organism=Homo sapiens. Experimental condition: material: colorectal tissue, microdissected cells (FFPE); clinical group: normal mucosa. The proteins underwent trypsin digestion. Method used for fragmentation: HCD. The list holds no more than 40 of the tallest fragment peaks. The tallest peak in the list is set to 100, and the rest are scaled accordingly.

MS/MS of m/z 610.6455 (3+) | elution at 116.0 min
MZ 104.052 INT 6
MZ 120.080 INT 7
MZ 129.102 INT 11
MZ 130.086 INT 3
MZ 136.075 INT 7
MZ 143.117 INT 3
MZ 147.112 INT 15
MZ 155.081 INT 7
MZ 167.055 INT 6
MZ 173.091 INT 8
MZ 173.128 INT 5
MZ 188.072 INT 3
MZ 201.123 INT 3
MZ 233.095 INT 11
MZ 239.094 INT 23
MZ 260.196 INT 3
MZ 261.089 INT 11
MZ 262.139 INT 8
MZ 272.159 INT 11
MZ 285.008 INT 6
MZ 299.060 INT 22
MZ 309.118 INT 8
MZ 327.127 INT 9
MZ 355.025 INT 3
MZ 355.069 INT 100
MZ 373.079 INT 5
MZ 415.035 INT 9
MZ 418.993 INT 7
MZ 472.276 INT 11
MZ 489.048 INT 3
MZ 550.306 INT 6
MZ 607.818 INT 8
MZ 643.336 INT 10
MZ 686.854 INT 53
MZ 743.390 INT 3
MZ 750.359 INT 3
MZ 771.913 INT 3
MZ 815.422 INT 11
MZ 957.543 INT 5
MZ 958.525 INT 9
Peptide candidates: {"EASGLSADSLARAEPLDK": "99%"}
Modifications: none | Calculated monoisotopic mass: 1828.9167 Da | Mass error: -1.1 ppm | Matched intensity: 38% | Backbone bonds with an ion: 10 of 17 | Protein match: Epithelial splicing regulatory protein 2 (ESRP2, Q9H6T0) | Position in protein: 88-105 | Organism: Homo sapiens | Stretches of unproven order: E1-A2, S9-E14, P15-L16
Marked peaks: 147.112 = y1; 262.139 = y2; 472.276 = y4; 550.306 = y10++; 607.818 = y11++; 643.336 = y12++; 686.854 = y13++; 743.390 = y14++; 771.913 = y15++; 815.422 = y16++; 129.102 = y1-H2O; 130.086 = y1-NH3; 327.127 = b4-H2O; 173.091 = a2; 272.159 = internal LSA